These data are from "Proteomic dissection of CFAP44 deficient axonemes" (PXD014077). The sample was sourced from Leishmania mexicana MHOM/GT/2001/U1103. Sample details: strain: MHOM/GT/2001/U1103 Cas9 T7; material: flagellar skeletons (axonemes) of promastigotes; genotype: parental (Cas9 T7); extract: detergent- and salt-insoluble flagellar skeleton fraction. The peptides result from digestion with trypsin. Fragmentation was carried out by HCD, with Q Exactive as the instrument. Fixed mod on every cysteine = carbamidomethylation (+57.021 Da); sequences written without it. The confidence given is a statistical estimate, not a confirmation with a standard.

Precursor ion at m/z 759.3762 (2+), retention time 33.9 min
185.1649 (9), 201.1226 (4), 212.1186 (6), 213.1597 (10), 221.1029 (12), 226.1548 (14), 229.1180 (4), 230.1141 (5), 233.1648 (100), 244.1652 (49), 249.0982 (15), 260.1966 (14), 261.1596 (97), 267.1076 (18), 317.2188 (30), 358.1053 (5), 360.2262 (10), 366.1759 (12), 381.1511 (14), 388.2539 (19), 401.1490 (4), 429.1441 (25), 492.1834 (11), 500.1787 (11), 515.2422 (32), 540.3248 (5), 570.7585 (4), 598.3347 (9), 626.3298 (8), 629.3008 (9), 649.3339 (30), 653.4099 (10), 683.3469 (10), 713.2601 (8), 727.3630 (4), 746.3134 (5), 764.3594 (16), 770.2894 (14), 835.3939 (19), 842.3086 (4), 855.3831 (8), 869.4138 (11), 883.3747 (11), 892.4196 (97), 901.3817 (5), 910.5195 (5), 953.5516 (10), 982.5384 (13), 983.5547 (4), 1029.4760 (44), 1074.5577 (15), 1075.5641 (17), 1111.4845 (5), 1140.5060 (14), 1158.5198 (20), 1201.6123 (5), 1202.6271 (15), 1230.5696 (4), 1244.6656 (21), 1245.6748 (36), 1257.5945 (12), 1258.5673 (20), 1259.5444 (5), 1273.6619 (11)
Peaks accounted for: y2 +LK 260.1966 | y3 +G 317.2188 | y4 +A 388.2539 | y6 +CT 649.3339 | y7 +D 764.3594 | y8 +A 835.3939 | y9 +G 892.4196 | y10 +H 1029.4760 | y10^2+ 515.2422 | y11 +E 1158.5198 | y12 +V 1257.5945 | y12^2+ 629.3008 | b2 +FL 261.1596 | b3 +V 360.2262 | b5 +EH 626.3298 | b6 +G 683.3469 | b8 +AD 869.4138 | y11-H2O 1140.5060 | y11-H2O^2+ 570.7585 | a2 233.1648 | a5 598.3347 | internal LV-CO 185.1649 | internal VE-CO 201.1226 | internal LV 213.1597 | internal VE 229.1180 | internal TAG 230.1141 | internal EH-H2O 249.0982 | internal EH 267.1076 | internal VEH 366.1759 | internal HGAD 381.1511
Top candidate: FLVEHGADCTAGLK
Conf.: 99%
Runners-up: none
Mods: only the fixed ones
Precursor mass error: +2.3 ppm
Explained intensity: 64%
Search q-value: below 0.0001
Protein: Uncharacterized protein (LMXM_05_0260, E9AKD1)
Protein positions: 244-257
Organism: Leishmania mexicana
Neutral mass: 1516.738 Da